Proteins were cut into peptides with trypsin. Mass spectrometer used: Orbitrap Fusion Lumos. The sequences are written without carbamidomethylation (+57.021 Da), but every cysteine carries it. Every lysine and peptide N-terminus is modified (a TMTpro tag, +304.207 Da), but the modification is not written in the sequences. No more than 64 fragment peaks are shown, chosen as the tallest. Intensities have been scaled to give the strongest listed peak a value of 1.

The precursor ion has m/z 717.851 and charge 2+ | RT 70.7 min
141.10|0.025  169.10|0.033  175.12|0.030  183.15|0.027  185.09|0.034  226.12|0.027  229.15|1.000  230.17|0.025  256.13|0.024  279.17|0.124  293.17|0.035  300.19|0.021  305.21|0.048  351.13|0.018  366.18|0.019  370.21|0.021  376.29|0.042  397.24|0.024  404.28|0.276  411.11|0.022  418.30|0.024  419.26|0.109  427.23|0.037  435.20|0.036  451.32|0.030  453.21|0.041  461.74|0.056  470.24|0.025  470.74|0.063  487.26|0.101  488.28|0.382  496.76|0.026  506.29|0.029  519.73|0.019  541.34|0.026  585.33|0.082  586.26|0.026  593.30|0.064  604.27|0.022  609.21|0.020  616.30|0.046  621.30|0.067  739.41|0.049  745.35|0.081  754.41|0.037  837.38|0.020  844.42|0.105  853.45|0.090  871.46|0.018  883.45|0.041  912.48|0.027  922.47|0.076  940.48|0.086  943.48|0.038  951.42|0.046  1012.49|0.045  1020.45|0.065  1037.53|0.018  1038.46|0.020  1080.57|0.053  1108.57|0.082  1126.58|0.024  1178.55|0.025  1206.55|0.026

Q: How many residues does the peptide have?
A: Residue count: 11.

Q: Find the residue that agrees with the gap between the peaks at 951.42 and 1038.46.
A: The spacing comes out at 87.04. That corresponds to serine (S), residue mass 87.03.

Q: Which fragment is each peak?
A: 141.10 int. PA-CO, 169.10 int. PA, 185.09 int. SP, 229.15 y2, 256.13 int. SPA, 300.19 y3, 305.21 cleaved tag, 366.18 int. PPGN, 397.24 y4, 419.26 b1, 453.21 int. PPGNS, 488.28 b2-H3PO4, 585.33 b3-H3PO4, 586.26 b2, 739.41 b5-H3PO4, 837.38 b5, 853.45 b6-H3PO4, 940.48 b7-H3PO4, 951.42 b6, 1020.45 b7-H2O, 1037.53 b8-H3PO4, 1038.46 b7, 1108.57 b9-H3PO4, 1178.55 a9, 1206.55 b9

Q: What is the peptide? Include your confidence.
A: NS[+79.9663]PPGNSPAPL, probability 99%

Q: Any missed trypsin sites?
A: There are none.